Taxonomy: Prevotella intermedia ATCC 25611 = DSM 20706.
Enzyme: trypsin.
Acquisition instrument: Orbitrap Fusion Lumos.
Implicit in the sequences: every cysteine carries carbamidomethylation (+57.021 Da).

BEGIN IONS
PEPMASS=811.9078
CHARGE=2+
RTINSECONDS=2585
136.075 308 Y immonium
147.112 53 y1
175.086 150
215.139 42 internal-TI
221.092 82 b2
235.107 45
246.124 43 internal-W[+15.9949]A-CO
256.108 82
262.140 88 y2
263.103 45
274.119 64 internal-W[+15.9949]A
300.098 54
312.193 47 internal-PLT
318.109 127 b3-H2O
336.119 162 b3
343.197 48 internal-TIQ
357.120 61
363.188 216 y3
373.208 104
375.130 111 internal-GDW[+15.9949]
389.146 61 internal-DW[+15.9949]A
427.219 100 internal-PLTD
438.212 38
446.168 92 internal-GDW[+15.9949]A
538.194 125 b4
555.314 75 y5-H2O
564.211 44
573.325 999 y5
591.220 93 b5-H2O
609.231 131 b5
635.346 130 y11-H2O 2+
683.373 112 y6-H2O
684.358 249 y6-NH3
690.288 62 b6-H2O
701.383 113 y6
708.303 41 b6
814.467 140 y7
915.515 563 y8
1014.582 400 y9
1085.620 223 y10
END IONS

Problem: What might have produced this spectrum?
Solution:
1. YGDW[+15.9949]AVTIQPLTDK, 90%

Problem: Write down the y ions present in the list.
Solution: y1, y2, y3, y5, y6, y7, y8, y9 and y10.